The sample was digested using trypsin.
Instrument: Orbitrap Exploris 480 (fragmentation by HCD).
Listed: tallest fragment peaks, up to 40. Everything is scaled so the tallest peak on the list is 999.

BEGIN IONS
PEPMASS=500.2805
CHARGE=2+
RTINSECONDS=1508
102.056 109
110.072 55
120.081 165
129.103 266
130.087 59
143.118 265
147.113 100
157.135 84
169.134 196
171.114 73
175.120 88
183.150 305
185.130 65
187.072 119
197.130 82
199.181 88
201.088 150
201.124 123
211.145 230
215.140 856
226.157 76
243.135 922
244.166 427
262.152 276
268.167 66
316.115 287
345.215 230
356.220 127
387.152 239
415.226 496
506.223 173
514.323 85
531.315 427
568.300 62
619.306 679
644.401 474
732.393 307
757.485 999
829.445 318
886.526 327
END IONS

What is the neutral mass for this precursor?
By the relation M = (m/z − 1.00728) × 2, M is 998.546 Da.

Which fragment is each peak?
175.120 (y1 +R), 262.152 (y2 +S), 506.223 (y4 +ED), 619.306 (y5 +L), 732.393 (y6 +L), 829.445 (y7 +P), 415.226 (y7^2), 171.114 (b2 +GL), 268.167 (b3 +P), 143.118 (a2), 568.300 (PLLED internal), 102.056 (immonium E)

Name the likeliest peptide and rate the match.
1. GLPLLEDSR [0.99]
Looks chimeric with: LELLSVTPK/2 at m/z 500.31, with 147.113 (y1), 243.135 (b2), 244.166 (y2), 345.215 (y3), 356.220 (b3), 531.315 (y5), 644.401 (y6), 757.485 (y7), 886.526 (y8)